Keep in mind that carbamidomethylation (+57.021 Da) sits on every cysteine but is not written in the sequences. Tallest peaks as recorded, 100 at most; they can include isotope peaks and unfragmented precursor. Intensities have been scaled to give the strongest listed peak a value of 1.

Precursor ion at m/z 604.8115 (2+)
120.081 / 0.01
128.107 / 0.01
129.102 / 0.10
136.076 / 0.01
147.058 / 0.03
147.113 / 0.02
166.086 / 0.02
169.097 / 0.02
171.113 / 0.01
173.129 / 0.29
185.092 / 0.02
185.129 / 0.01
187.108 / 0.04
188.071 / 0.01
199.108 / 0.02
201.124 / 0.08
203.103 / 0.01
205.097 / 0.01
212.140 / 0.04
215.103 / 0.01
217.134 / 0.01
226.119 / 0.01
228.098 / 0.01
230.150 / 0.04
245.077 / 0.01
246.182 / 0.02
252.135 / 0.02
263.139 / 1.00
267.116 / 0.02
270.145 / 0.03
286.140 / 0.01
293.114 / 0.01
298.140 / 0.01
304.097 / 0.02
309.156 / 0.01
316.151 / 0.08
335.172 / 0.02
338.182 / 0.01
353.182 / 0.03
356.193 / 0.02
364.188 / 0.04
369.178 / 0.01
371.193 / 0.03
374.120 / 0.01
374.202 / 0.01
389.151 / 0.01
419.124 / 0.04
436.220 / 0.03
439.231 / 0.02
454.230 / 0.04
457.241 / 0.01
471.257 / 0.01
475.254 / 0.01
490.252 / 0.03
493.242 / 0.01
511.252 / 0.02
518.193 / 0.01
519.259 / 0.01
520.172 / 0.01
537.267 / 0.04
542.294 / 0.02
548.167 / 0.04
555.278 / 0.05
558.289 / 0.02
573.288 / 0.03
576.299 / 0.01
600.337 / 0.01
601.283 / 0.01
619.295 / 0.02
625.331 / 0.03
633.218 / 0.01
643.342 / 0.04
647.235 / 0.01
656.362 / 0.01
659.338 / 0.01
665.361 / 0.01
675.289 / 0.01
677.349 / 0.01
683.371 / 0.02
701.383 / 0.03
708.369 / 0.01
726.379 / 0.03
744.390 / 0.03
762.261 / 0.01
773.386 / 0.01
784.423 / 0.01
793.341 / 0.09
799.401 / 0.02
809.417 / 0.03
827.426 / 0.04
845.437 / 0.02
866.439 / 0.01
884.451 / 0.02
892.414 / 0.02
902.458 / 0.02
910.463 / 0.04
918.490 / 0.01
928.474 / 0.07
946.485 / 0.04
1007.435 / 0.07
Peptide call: GSTKPATTTTPF
Certainty: secure
Other possibilities: none found
PTMs: none; Molecular formula: C53H85N13O19; Precursor error: -0.0 ppm; Bond coverage: 9 of 11; Neutral mass: 1207.608 Da
Marked peaks: imm. F (120.081); y1+ (166.086); internal-PA (169.097); internal-TP-CO (171.113); internal-TT-H2O (185.092); internal-TP (199.108); internal-TT (203.103); internal-TK-H2O (212.140); b3-H2O+ (228.098); internal-TK (230.150); internal-PAT-H2O (252.135); y2+ (263.139); internal-PAT (270.145); b4-H2O+ (356.193); y3+ (364.188); internal-PATT (371.193); b4+ (374.202); b5-NH3+ (454.230); b5+ (471.257); b6+ (542.294); internal-PATTTT (573.288); y11++ (576.299); b7-H2O+ (625.331); b7+ (643.342); b8-H2O+ (726.379); b8+ (744.390); b9-H2O+ (827.426); b9+ (845.437); a10+ (918.490); b10-H2O+ (928.474); b10+ (946.485)

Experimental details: Sample origin: Caenorhabditis elegans. Conditions of this sample: strain: syp-4::ha(ie29); gfp::cosa-1(meIs8); genotype: HA-tagged SYP-4, GFP-tagged COSA-1; material: meiotic nuclei from germline; time: young adult (48 hours after L1); medium: peptone-enriched nematode growth medium with E. coli OP50; treatment: bait: anti-HA antibody (SYP-4::HA); extract: anti-HA immunoprecipitation, in-gel digestion. The sample was digested using chymotrypsin.